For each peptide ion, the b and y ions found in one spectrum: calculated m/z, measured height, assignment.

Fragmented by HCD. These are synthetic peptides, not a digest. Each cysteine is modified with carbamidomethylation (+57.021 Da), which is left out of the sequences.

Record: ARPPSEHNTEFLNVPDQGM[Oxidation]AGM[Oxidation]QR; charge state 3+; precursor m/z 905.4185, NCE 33
```
175.1190=19 "y(1)"
228.1455=22 "b(2)"
303.1775=5 "y(2)"
388.1959=11 "b(7)^2"
445.2174=17 "b(8)^2"
495.7412=21 "b(9)^2"
507.2344=10 "y(4)"
560.2625=100 "b(10)^2"
561.7369=32 "y(10)^2"
578.2715=7 "y(5)"
611.2712=5 "y(11)^2"
633.7968=79 "b(11)^2"
638.3256=11 "b(6)"
690.3387=41 "b(12)^2"
747.3602=80 "b(13)^2"
775.3846=17 "b(7)"
782.3284=11 "y(7)"
796.8944=13 "b(14)^2"
889.4275=7 "b(8)"
910.3870=10 "y(8)"
990.4752=12 "b(9)"
995.4743=23 "b(18)^2"
1119.5178=21 "b(10)"
1122.4667=74 "y(10)"
1266.5862=21 "b(11)"
1335.5780=6 "y(12)"
1379.6703=7 "b(12)"
1493.7131=9 "b(13)"
1592.7816=10 "b(14)"
```

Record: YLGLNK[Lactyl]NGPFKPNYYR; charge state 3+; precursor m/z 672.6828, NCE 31
```
175.1190=60 "y(1)"
277.1547=23 "b(2)"
334.1761=20 "b(3)"
338.1823=7 "y(2)"
356.6743=2 "y(5)^2"
381.2133=10 "b(6)^2"
420.7218=3 "y(6)^2"
438.2347=2 "b(7)^2"
494.2560=2 "y(7)^2"
501.2456=20 "y(3)"
515.2719=1 "b(9)^2"
571.2931=19 "y(9)^2"
615.2885=5 "y(4)"
628.3146=5 "y(10)^2"
712.3413=69 "y(5)"
728.3726=24 "y(11)^2"
785.3940=26 "y(12)^2"
840.4363=1 "y(6)"
841.9361=14 "y(13)^2"
870.4468=100 "y(14)^2"
921.4647=1 "b(15)^2"
926.9888=28 "y(15)^2"
932.4836=7 "b(8)"
987.5047=11 "y(7)"
1029.5364=1 "b(9)"
1084.5575=16 "y(8)"
1141.5789=13 "y(9)"
1255.6218=9 "y(10)"
```

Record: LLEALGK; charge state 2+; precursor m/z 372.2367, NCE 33
```
147.1128=73 "y(1)"
204.1343=100 "y(2)"
227.1754=57 "b(2)"
317.2183=45 "y(3)"
388.2554=32 "y(4)"
517.2980=32 "y(5)"
630.3821=13 "y(6)"
```

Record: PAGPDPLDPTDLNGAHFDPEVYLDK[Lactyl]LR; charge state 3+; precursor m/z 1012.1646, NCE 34
```
169.0972=23 "b(2)"
175.1190=37 "y(1)"
226.1186=26 "b(3)"
288.2030=11 "y(2)"
438.1983=45 "b(5)"
488.3191=18 "y(3)"
763.3621=8 "b(8)"
879.4935=14 "y(6)"
978.5618=9 "y(7)"
1076.4895=9 "b(11)"
1136.5659=29 "y(19)^2"
1194.0793=9 "y(20)^2"
1204.6572=100 "y(9)"
1319.6842=26 "y(10)"
1466.7526=32 "y(11)"
1603.8115=11 "y(12)"
1731.8701=9 "y(14)"
```

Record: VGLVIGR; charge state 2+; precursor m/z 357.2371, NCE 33
```
157.0972=15 "b(2)"
175.1190=36 "y(1)"
232.1404=17 "y(2)"
270.1812=31 "b(3)"
345.2245=59 "y(3)"
444.2929=59 "y(4)"
557.3770=22 "y(5)"
614.3984=100 "y(6)"
```

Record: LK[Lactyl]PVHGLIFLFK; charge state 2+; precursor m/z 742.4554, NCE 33
```
147.1128=41 "y(1)"
294.1812=44 "y(2)"
314.2074=67 "b(2)"
352.7081=6 "b(6)^2"
407.2653=10 "y(3)"
487.7947=55 "y(8)^2"
554.3337=15 "y(4)"
585.8553=40 "y(10)^2"
667.4178=12 "y(5)"
685.9134=9 "y(11)^2"
817.4930=9 "b(7)"
837.5233=44 "y(7)"
930.5771=12 "b(8)"
974.5822=40 "y(8)"
1073.6506=11 "y(9)"
1077.6455=15 "b(9)"
1170.7034=100 "y(10)"
```

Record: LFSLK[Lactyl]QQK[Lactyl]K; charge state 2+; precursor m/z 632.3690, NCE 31
```
147.1128=34 "y(1)"
261.1598=49 "b(2)"
347.2289=24 "y(2)"
348.1918=21 "b(3)"
395.2289=1 "b(6)^2"
402.2347=9 "y(5)^2"
458.7767=8 "y(6)^2"
459.2582=8 "b(7)^2"
461.2758=2 "b(4)"
475.2875=17 "y(3)"
502.2928=4 "y(7)^2"
575.8270=10 "y(8)^2"
603.3461=35 "y(4)"
661.3920=2 "b(5)"
789.4505=1 "b(6)"
803.4622=50 "y(5)"
916.5462=27 "y(6)"
1003.5782=100 "y(7)"
1117.6252=1 "b(8)"
1150.6466=15 "y(8)"
```

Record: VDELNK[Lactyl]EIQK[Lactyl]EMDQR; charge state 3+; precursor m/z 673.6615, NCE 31
```
175.1190=95 "y(1)"
215.1026=68 "b(2)"
275.1261=3 "y(4)^2"
303.1775=100 "y(2)"
344.1452=26 "b(3)"
418.2045=35 "y(3)"
439.7054=13 "y(6)^2"
457.2293=2 "b(4)"
503.7347=13 "y(7)^2"
549.2449=48 "y(4)"
571.2722=11 "b(5)"
671.3484=10 "b(10)^2"
678.2875=83 "y(5)"
771.3883=33 "b(6)"
878.4036=61 "y(6)"
900.4309=31 "b(7)"
922.9327=5 "b(14)^2"
960.4544=3 "y(14)^2"
1006.4622=32 "y(7)"
1119.5463=34 "y(8)"
1141.5735=5 "b(9)"
1248.5889=8 "y(9)"
1448.7050=1 "y(10)"
```

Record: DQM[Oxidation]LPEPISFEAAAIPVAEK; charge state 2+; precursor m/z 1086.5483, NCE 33
```
147.1128=7 "y(1)"
244.0928=58 "b(2)"
276.1554=6 "y(2)"
347.1925=22 "y(3)"
391.1282=91 "b(3)"
446.2609=2 "y(4)"
504.2122=7 "b(4)"
543.3137=100 "y(5)"
601.2650=2 "b(5)"
656.3978=13 "y(6)"
721.8981=4 "y(14)^2"
727.4349=9 "y(7)"
730.3076=2 "b(6)"
798.4720=6 "y(8)"
869.5091=7 "y(9)"
940.4445=2 "b(8)"
998.5517=5 "y(10)"
1145.6201=4 "y(11)"
1232.6521=10 "y(12)"
1442.7889=9 "y(14)"
1668.8843=6 "y(16)"
```

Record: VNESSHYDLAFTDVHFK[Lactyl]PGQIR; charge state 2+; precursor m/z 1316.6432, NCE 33
```
175.1190=69 "y(1)"
570.3358=100 "y(5)"
654.2842=27 "b(6)"
770.4519=36 "y(6)"
817.3475=27 "b(7)"
917.5203=42 "y(7)"
932.3745=65 "b(8)"
1045.4585=30 "b(9)"
1054.5792=40 "y(8)"
1116.4956=25 "b(10)"
1153.6477=56 "y(9)"
1268.6746=22 "y(10)"
1369.7223=30 "y(11)"
1516.7906=24 "y(12)"
1587.8278=35 "y(13)"
1700.9119=21 "y(14)"
1979.0022=17 "y(16)"
```